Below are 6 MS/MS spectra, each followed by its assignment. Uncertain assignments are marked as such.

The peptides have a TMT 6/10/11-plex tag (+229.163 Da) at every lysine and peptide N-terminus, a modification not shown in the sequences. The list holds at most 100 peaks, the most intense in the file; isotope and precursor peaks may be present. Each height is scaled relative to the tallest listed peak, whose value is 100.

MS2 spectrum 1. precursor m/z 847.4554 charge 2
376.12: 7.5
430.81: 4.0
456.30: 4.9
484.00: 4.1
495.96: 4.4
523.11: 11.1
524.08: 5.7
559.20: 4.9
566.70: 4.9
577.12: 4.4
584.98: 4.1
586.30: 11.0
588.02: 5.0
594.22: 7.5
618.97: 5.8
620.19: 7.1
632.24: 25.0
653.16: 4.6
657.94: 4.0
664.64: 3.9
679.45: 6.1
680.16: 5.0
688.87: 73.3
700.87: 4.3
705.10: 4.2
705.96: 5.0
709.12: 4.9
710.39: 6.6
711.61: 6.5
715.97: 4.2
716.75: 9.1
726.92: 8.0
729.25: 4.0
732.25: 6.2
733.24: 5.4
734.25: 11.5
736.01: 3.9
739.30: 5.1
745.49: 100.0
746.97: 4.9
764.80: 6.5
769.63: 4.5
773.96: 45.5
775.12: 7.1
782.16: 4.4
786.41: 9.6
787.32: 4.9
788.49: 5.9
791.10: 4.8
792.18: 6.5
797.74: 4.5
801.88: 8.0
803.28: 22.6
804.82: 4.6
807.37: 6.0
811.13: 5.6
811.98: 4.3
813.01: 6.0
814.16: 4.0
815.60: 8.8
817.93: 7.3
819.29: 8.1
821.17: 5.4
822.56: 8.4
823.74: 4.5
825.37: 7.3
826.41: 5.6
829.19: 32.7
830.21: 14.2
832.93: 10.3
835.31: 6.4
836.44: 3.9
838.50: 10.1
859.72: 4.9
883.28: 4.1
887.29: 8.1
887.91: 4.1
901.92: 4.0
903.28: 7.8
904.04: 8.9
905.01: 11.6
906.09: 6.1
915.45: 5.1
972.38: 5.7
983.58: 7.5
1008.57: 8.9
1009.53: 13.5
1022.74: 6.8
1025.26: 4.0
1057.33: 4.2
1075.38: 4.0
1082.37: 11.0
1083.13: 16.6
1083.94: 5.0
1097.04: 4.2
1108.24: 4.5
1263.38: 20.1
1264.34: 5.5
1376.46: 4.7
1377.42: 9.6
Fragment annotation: y8 = 807.37, b3 +IGW = 586.30, b5 +SL = 786.41, b6 +T = 887.29, b8 +TS = 1075.38, b10 +GM = 1263.38, parent-H2O^2 = 838.50, b5 iso1 = 787.32, b10 iso1 = 1264.34
Proposed sequence: IGWSLTTSGMLLGE
Confidence: likely, 75%
Also possible: none

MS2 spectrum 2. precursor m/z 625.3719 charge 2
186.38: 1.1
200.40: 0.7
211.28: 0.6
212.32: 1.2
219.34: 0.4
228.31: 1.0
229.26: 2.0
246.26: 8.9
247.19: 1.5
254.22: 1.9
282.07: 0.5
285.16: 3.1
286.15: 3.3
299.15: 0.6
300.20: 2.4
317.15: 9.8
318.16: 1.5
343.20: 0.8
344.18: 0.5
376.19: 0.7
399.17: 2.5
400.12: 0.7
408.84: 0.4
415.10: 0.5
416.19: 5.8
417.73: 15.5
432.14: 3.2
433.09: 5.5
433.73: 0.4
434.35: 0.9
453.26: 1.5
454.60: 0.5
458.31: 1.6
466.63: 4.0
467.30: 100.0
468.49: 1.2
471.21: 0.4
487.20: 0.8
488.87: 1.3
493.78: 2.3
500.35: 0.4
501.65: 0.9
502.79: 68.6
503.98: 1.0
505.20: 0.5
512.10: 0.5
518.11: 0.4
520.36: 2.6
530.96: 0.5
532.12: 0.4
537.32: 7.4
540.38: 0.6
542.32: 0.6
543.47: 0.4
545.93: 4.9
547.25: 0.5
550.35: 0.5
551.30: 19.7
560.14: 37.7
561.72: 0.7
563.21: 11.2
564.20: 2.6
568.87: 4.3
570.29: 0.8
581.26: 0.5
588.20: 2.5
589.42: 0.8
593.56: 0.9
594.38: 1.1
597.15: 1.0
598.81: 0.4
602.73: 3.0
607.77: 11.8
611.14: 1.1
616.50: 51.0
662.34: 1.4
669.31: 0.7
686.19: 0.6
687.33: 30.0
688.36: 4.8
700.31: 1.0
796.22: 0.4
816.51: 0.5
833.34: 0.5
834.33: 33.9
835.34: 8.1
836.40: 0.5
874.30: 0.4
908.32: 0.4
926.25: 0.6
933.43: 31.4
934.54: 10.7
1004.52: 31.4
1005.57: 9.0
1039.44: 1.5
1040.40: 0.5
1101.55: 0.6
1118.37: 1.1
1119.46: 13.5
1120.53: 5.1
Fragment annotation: y2 +NL = 246.26, y3 +A = 317.15, y4 +V = 416.19, y5 +F = 563.21, b4 = 588.20, b5 +V = 687.33, b6 +F = 834.33, b7 +V = 933.43, b8 +A = 1004.52, y3-NH3 = 300.20, y4-NH3 = 399.17, parent-H2O^2 = 616.50, y4-NH3 iso1 = 400.12, y5 iso1 = 564.20, b5 iso1 = 688.36, b6 iso1 = 835.34, b7 iso1 = 934.54, b8 iso1 = 1005.57
Proposed sequence: LGSTVFVANL
Confidence: confident, 99%
Also possible: none

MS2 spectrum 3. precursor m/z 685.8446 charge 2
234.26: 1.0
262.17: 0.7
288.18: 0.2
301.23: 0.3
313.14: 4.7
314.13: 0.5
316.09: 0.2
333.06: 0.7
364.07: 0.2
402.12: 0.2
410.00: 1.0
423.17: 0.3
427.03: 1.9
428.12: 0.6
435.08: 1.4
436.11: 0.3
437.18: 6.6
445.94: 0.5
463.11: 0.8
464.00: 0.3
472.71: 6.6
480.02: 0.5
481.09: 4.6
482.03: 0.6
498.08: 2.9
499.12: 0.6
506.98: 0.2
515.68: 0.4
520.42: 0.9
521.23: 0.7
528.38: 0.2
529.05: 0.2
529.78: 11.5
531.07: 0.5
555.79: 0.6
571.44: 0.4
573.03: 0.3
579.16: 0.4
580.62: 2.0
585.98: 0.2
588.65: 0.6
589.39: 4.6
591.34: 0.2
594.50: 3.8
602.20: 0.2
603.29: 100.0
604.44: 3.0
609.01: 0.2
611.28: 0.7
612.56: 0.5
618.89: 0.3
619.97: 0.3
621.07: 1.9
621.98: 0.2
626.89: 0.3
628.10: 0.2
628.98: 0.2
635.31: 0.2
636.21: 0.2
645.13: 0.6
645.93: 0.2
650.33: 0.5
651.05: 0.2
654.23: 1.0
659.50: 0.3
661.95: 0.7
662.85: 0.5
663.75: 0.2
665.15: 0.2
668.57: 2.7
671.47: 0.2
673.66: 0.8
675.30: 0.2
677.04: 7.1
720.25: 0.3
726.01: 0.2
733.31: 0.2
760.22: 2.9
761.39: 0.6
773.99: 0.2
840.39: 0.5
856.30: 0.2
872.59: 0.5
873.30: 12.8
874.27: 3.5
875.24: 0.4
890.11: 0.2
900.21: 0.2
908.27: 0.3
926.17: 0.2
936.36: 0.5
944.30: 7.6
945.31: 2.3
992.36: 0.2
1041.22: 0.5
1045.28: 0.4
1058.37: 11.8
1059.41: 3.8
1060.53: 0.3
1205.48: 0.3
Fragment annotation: y2 +FF = 313.14, y4 +AN = 498.08, b5 = 760.22, b6 +I = 873.30, b7 +A = 944.30, b8 +N = 1058.37, y4-NH3 = 481.09, y4-NH3 iso1 = 482.03, y4 iso1 = 499.12, b5 iso1 = 761.39, b6 iso1 = 874.27, b7 iso1 = 945.31, b8 iso1 = 1059.41
Proposed sequence: ATENDIANFF
Confidence: probable, 90%
Also possible: none

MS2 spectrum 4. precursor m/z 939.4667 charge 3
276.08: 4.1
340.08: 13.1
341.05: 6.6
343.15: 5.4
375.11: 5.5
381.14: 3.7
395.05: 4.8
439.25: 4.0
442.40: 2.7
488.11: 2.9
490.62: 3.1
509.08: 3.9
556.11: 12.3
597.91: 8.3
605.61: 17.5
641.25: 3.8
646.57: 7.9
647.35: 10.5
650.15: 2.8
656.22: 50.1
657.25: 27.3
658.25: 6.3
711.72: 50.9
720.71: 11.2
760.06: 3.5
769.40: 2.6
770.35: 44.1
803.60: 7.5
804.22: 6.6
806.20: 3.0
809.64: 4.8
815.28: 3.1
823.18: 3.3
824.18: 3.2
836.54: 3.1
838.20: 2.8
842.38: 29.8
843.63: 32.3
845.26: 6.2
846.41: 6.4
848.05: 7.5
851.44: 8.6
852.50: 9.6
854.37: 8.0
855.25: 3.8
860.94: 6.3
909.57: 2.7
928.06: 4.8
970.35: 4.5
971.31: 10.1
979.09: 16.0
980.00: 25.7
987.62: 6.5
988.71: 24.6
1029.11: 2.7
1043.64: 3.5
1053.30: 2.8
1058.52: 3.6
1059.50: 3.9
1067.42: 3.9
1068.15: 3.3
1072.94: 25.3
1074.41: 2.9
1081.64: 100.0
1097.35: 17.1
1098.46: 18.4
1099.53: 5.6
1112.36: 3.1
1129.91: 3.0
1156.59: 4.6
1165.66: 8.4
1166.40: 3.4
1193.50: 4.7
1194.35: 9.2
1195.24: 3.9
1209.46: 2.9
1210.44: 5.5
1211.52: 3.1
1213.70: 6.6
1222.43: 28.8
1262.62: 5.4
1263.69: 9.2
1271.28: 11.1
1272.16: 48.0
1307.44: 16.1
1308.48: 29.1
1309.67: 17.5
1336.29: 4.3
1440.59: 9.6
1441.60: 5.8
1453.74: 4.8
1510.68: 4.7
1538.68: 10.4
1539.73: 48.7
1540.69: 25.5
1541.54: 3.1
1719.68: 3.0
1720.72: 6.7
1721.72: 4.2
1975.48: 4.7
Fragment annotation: y2 +QE = 276.08, y3 +V = 375.11, y4 +L = 488.11, y6 +PA = 656.22, y7 +W = 842.38, y10 +PSA = 1097.35, b1 +I = 343.15, b5 = 641.25, b7 +GF = 845.26, b11 = 1307.44, b15 = 1719.68, b23^2 = 1271.28, y11-NH3 = 1194.35, b15-H2O^2 = 851.44, b18-H2O^2 = 979.09, y6 iso1 = 657.25, y11-NH3 iso1 = 1195.24
Proposed sequence: IGPGSGFSNFNPNSNPSAWPALVQE
Confidence: probable, 90%
Also possible: none

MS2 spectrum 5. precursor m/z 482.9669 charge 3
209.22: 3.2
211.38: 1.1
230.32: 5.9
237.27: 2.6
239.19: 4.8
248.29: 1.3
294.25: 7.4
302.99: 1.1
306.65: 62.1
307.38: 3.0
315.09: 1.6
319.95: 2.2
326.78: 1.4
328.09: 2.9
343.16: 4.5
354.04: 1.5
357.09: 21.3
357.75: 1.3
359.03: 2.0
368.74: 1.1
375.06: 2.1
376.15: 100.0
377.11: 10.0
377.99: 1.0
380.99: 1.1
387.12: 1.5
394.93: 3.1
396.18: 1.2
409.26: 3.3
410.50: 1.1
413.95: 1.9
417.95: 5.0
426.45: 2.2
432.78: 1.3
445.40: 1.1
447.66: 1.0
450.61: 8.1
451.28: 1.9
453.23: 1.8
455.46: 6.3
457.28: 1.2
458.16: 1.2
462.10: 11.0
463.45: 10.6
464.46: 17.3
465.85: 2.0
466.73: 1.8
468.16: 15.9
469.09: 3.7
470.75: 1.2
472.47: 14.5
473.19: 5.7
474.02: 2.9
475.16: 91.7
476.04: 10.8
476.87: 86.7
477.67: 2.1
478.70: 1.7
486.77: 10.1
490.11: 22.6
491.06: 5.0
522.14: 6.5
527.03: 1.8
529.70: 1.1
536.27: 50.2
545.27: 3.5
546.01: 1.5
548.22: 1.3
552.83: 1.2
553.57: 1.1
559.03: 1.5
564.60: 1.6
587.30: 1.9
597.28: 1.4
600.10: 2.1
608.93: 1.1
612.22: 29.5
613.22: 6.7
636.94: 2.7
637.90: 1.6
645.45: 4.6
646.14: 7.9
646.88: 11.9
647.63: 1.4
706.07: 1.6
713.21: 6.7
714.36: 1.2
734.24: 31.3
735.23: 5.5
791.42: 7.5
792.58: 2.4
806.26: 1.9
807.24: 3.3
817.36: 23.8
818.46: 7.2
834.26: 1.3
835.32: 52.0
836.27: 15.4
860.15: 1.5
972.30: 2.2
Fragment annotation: y1 +K = 376.15, y2 +V = 475.16, y3 +H = 612.22, y3^2 = 306.65, y4 +T = 713.21, y4^2 = 357.09, b1 +L = 343.16, b2 +F = 490.11, b4 +PF = 734.24, b5 +T = 835.32, b6 +H = 972.30, b6^2 = 486.77, b7^2 +V = 536.27, b5-H2O = 817.36, a2 = 462.10, parent-H2O^3 = 476.87, y1 iso1 = 377.11, y2 iso1 = 476.04, b2 iso1 = 491.06, y3 iso1 = 613.22, y4 iso1 = 714.36, b4 iso1 = 735.23, b5-H2O iso1 = 818.46, b5 iso1 = 836.27
Proposed sequence: LFPFTHVK
Confidence: confident, 99%
Also possible: none

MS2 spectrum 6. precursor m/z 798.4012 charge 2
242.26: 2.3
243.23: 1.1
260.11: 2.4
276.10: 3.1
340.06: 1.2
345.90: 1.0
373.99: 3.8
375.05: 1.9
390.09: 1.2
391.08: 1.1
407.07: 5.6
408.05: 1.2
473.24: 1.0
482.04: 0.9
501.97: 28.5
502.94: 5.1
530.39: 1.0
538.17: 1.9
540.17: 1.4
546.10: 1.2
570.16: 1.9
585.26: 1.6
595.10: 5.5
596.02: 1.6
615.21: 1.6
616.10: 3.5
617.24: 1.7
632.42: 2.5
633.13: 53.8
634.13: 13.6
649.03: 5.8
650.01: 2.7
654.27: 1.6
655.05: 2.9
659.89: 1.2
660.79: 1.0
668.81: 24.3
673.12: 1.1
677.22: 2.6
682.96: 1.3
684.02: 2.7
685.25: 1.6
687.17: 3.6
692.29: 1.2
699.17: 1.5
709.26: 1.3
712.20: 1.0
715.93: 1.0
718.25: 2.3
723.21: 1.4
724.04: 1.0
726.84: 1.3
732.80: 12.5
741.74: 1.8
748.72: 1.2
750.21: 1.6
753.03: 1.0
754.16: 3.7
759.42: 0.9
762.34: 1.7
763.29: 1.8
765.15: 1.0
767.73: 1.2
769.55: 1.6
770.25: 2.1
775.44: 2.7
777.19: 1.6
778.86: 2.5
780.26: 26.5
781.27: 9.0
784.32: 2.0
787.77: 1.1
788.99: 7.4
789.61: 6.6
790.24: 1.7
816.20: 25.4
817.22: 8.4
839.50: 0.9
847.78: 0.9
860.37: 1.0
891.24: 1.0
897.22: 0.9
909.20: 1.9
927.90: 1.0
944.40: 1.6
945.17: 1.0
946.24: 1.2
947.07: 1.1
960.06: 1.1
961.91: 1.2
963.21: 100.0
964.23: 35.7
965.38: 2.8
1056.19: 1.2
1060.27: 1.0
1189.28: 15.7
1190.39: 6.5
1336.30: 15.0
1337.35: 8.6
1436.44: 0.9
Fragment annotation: y2 +QL = 260.11, y3 +F = 407.07, y5 +PE = 633.13, y6 +F = 780.26, b4 = 687.17, b5 +E = 816.20, b6 +F = 963.21, b8 +PE = 1189.28, b9 +F = 1336.30, y5-NH3 = 616.10, y5-NH3 iso1 = 617.24, y5 iso1 = 634.13, y6 iso1 = 781.27, b5 iso1 = 817.22, b6 iso1 = 964.23, b8 iso1 = 1190.39, b9 iso1 = 1337.35
Proposed sequence: D(-h2o)VNFEFPEFQL
Confidence: probable, 85%
Also possible: none

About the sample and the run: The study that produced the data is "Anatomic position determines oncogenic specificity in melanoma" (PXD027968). Species of origin: Homo sapiens. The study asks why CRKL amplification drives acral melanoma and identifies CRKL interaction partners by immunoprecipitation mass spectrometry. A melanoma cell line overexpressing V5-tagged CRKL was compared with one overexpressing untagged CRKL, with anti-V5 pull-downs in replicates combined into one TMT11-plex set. The sample: strain: WM3918; material: melanoma cells; genotype: CRKL overexpression; extract: anti-V5 immunoprecipitation; multiplexed groups: V5-tagged CRKL bait (6 replicates) and untagged CRKL control (5 replicates). The digestion used trypsin. Instrument: Orbitrap Fusion Lumos (fragmentation by CID). Fragment m/z values are accurate only to about 0.5.